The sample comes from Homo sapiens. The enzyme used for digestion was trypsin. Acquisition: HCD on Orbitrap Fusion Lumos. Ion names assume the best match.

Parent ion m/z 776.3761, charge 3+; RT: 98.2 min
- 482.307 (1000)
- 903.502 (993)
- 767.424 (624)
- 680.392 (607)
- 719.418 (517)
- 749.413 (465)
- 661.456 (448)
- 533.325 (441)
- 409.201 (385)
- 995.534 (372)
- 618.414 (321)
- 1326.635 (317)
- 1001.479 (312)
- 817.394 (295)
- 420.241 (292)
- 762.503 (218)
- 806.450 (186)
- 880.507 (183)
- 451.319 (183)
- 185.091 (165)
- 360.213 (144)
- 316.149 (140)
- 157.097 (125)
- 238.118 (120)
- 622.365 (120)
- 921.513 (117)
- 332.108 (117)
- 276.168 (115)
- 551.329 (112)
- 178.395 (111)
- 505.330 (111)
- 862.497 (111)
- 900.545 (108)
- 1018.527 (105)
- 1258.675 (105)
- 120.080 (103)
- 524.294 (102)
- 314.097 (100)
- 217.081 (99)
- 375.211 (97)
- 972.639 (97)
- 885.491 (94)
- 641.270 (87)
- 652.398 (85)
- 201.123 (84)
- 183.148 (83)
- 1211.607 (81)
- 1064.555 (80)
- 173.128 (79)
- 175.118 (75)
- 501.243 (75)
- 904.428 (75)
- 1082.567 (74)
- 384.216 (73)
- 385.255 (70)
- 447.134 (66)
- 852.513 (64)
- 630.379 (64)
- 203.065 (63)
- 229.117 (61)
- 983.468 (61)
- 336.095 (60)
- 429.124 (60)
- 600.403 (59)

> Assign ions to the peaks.
120.080 [immonium F]; 157.097 [PS-CO internal]; 173.128 [SL-CO internal]; 175.118 [y1]; 185.091 [PS internal]; 201.123 [SL internal]; 203.065 [DS internal]; 217.081 [SE internal]; 229.117 [LD internal]; 276.168 [y5-H3PO4++]; 314.097 [DSE-H2O internal]; 316.149 [y5-H2O++]; 332.108 [DSE internal]; 336.095 [PAS[Phospho] internal]; 360.213 [y7-H3PO4++]; 385.255 [y3]; 409.201 [y7++]; 420.241 [b1]; 447.134 [DSED internal]; 482.307 [y4]; 501.243 [y9++]; 505.330 [a2]; 533.325 [b2]; 551.329 [y5-H3PO4]; 622.365 [y6-H3PO4]; 652.398 [a3]; 680.392 [b3]; 719.418 [y7-H3PO4]; 749.413 [b4-H2O]; 767.424 [b4]; 806.450 [y8-H3PO4]; 817.394 [y7]; 852.513 [a5]; 862.497 [b5-H2O]; 880.507 [b5]; 903.502 [y9-H3PO4]; 904.428 [y8]; 983.468 [y9-H2O]; 995.534 [b6]; 1001.479 [y9]; 1018.527 [y10-H3PO4]; 1064.555 [b7-H2O]; 1082.567 [b7]; 1211.607 [b8]; 1326.635 [b9]

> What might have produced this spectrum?
#1 [TMTpro]-DLFSLDSEDPSPAS[Phospho]PPLR (99%)

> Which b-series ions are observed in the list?
b1, b2, b3, b4, b5, b6, b7, b8 and b9.

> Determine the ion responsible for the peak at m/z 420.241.
The ion b1 accounts for m/z 420.241: the first residue (D), charge 1+.

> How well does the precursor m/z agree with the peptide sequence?
The calculated m/z is 776.3758, so the error is +0.4 ppm.